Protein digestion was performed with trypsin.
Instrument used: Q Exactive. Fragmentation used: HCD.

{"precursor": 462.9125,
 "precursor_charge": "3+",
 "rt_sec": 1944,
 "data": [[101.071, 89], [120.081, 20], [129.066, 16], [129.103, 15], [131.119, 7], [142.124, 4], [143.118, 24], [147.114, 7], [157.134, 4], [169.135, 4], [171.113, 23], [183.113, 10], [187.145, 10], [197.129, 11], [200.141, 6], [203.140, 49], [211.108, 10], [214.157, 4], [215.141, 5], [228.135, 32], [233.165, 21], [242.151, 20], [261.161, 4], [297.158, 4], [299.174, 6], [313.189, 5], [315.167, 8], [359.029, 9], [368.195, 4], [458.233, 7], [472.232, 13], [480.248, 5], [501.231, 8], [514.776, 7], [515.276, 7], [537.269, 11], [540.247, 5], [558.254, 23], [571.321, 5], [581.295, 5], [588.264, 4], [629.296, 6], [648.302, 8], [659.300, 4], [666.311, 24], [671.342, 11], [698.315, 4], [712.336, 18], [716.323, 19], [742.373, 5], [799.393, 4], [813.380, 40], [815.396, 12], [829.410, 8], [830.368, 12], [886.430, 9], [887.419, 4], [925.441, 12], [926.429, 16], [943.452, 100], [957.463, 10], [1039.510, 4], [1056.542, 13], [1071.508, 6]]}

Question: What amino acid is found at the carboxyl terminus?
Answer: A, alanine.

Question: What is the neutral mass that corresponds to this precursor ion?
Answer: 1385.716 Da = 3 × (m/z − 1.00728).

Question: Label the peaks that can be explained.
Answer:
203.140,y2 +IA
228.135,b2 +IN
315.167,b3 +S
815.396,b8
886.430,b9 +A
943.452,b10 +G
472.232,b10^2
1056.542,b11 +L
313.189,y3-H2O
211.108,b2-NH3
297.158,b3-H2O
368.195,b4-H2O
925.441,b10-H2O
926.429,b10-NH3
1039.510,b11-NH3
200.141,a2
242.151,int AGL
299.174,int GLQ
101.071,Q immonium

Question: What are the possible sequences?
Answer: INSAKDDAAGLQIA [almost certain, 99%]

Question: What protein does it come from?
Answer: Flagellin (fliC, Q884Y7, Pseudomonas syringae), residues 38 to 51.